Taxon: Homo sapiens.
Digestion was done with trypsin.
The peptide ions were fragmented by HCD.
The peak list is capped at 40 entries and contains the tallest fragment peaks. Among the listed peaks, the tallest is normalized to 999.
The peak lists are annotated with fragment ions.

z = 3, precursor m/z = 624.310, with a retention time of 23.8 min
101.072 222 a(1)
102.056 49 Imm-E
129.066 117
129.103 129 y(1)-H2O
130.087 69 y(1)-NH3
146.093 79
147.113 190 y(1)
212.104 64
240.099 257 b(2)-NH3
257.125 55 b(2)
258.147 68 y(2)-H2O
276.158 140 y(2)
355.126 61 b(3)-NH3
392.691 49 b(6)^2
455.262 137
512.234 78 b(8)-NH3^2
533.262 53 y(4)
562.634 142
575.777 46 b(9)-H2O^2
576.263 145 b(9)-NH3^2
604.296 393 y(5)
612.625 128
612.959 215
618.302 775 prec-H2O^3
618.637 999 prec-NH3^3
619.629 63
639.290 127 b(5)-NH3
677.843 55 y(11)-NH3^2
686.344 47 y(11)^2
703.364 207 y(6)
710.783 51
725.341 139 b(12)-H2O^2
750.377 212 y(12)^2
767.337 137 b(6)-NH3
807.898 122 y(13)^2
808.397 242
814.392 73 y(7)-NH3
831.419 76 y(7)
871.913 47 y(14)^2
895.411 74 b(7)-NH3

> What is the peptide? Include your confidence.
QQDQRQQQQVAEQEK
Probability: 99%

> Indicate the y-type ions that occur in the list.
y1, y2, y4, y5, y6, y7, y11, y12, y13 and y14.

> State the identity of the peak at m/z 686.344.
You are looking at y(11)^2 at m/z 686.344, which corresponds to the last 11 residues (RQQQQVAEQEK), charge 2+.

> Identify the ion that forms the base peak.
The annotation at m/z 618.637 is prec-NH3^3, which stands for the whole peptide after loss of ammonia.

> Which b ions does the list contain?
b2 and b6.